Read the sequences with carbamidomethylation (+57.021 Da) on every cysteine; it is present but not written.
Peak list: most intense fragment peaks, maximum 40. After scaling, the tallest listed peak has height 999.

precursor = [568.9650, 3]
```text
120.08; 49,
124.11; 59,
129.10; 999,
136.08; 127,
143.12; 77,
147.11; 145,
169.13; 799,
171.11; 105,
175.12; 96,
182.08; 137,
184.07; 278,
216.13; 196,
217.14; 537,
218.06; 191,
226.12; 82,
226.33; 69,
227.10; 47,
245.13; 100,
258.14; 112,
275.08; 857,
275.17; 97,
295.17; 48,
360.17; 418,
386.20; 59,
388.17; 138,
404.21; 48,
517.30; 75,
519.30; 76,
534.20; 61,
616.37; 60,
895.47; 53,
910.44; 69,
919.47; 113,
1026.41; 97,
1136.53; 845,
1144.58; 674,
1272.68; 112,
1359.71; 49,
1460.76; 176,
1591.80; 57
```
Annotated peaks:
| m/z | ion |
|---|---|
| 147.11 | y1 +K |
| 275.17 | y2 +Q |
| 404.21 | y3 +E |
| 517.30 | y4 +L |
| 616.37 | y5 +V |
| 919.47 | y8 +SSE |
| 1144.58 | y10 +PQ |
| 1272.68 | y11 +K |
| 1359.71 | y12 +S |
| 1460.76 | y13 +T |
| 1591.80 | y14 +M |
| 245.13 | b2 +LM |
| 129.10 | y1-H2O |
| 258.14 | y2-NH3 |
| 386.20 | y3-H2O |
| 217.14 | a2 |
Candidate: LMTSKPQSSEVLEQK [99%]
Chemical formula: C72H125N19O26S; Calculated mass: 1703.8764 Da; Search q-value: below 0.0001; Protein match: NADH:ubiquinone oxidoreductase subunit V3 (Ndufv3, G3V644); Residues: 237-251; Taxon: Rattus norvegicus; Observed mass: 1703.873 Da; Residues the ladder does not order: P6-Q7, S8-E10

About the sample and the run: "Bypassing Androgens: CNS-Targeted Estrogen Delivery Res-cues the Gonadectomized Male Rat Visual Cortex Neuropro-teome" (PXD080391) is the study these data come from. The sample was obtained from Rattus norvegicus. Sample conditions: strain: Brown Norway; material: visual cortex; treatment: orchiectomy. Peptides were produced with trypsin as the protease. Analysis was carried out on Orbitrap Exploris 480.